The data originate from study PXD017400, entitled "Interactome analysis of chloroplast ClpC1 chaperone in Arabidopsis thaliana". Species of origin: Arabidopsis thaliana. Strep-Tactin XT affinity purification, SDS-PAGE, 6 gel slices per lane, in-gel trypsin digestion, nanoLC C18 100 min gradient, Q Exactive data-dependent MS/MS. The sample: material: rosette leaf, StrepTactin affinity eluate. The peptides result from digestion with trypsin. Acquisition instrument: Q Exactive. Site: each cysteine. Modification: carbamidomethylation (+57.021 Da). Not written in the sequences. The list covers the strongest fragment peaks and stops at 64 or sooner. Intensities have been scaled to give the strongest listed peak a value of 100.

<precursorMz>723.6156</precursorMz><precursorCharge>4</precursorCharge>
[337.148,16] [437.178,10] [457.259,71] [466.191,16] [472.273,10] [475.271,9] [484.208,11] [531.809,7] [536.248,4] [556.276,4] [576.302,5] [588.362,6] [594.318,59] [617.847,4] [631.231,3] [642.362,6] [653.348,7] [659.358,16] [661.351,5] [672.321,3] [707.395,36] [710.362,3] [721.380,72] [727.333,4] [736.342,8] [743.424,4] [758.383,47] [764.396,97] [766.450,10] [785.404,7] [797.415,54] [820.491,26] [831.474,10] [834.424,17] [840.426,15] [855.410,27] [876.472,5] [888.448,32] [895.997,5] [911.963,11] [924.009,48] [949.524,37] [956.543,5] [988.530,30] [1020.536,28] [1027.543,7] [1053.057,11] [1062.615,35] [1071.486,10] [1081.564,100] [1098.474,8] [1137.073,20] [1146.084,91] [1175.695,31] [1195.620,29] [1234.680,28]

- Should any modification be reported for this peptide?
  Modifications to report: none.

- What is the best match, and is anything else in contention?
  EVGSEVEGEEGEEKEVLLELLHPGQR, 99%

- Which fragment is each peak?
  1081.564 -> y19++; 764.396 -> y20+++; 1146.084 -> y20++; 721.380 -> y19+++; 457.259 -> y4; 594.318 -> y5; 797.415 -> y21+++; 924.009 -> y16++; 949.524 -> y8; 707.395 -> y6; 1062.615 -> y9; 888.448 -> y24+++; 1175.695 -> y10; 988.530 -> y17++; 1195.620 -> y21++; 820.491 -> y7; 1137.073 -> y20-H2O++; 659.358 -> y17+++; 840.426 -> y22+++; 484.208 -> b5-H2O; 1053.057 -> y18++; 766.450 -> y13++; 475.271 -> y8++; 531.809 -> y9++

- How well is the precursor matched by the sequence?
  Referenced to the computed m/z of 723.6122, the error is +4.7 ppm.